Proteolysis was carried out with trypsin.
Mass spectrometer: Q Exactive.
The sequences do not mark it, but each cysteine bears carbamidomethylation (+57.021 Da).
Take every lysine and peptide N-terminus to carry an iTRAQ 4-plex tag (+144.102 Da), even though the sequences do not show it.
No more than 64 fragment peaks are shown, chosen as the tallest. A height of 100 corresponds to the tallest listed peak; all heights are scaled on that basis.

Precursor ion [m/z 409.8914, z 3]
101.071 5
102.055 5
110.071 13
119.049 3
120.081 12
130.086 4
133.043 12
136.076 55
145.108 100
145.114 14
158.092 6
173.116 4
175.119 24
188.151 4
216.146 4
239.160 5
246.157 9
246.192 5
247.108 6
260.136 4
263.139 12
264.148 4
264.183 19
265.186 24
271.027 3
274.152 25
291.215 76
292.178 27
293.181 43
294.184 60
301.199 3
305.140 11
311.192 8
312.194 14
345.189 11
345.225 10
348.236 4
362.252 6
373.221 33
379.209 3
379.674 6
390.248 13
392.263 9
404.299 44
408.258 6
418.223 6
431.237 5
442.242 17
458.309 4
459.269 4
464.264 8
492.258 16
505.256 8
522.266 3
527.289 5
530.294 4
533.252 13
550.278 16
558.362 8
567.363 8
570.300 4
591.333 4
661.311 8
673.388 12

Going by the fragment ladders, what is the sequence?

A precursor at m/z 409.8914 with charge 3+ means a neutral mass of 1226.652 Da.

y ions in order from the C-terminus, measured from water plus a proton (19.018):
y1 291.215: +272.197 = K(+144.10)
y2 404.299: +113.084 = L/I
y3 567.363: +163.064 = Y
Subtracting the last y ion from MH+: 660.30 = unidentified residues

The b series is read from the N-terminus and starts from a proton (1.007):
b1 274.152: +273.145 = E with the terminal +144.10
b2 373.221: +99.069 = V
b3 533.252: +160.031 = C(+57.02)
b4 661.311: +128.059 = Q
Step from the final b ion to the whole peptide (MH+ - H2O): 548.34 = unidentified residues

The peptide matched here is EVCQYLK; its mass is calculated as 1226.657 Da. Note that the steps do not separate L from I.

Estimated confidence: 98%
Identified fragments: 145.108 [cleaved tag], 291.215 [y1+], 136.076 [immonium Y], 404.299 [y2+], 373.221 [b2+], 274.152 [b1+], 533.252 [b3+], 133.043 [immonium C(cam)], 345.225 [a2+], 246.157 [a1+], 505.256 [a3+], 567.363 [y3+], 661.311 [b4+], 102.055 [immonium E], 101.071 [immonium Q]